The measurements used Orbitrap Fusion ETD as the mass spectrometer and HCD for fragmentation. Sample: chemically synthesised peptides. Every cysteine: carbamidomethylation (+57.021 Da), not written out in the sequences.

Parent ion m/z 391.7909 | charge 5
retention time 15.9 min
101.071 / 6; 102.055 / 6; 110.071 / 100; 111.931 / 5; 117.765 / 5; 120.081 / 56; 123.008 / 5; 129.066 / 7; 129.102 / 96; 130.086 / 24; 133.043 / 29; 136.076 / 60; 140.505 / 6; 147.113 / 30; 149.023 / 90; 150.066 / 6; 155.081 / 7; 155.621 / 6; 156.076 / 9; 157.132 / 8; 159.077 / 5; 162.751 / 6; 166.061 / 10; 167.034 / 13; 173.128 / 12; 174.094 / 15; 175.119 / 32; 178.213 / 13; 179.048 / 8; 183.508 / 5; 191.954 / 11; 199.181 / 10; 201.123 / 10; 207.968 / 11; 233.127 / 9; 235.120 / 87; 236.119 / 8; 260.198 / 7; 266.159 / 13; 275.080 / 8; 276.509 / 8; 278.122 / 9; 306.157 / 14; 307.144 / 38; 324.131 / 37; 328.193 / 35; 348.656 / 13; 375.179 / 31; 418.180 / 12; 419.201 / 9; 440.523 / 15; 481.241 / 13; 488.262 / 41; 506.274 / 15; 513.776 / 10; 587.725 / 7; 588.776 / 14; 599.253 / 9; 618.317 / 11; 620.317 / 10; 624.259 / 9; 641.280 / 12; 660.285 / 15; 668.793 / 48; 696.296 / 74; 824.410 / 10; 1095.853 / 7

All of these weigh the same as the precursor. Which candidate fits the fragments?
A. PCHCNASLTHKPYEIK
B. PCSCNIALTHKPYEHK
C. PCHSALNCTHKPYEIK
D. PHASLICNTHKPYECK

PHASLICNTHKPYECK (D). Count of matched b and y ions: 2 for A, 1 for B, 2 for C and 12 for D.

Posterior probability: 99%
Ion assignments:
- imm E, 102.06
- imm H, 110.07
- y1-H2O, 129.10
- y1-NH3, 130.09
- imm C(cam), 133.04
- imm Y, 136.08
- y1, 147.11
- AS internal, 159.08
- SL-CO internal, 173.13
- SL internal, 201.12
- b2, 235.12
- b2 iso1, 236.12
- HK internal, 266.16
- CN internal, 275.08
- b3, 306.16
- y2, 307.14
- y5 2+, 348.66
- b4-H2O, 375.18
- y3-H2O, 418.18
- y7 2+, 481.24
- b5-H2O, 488.26
- b5, 506.27
- y9 2+, 588.78
- y4, 599.25
- y10-NH3 2+, 660.29
- y10 2+, 668.79
- y5, 696.30
- y6, 824.41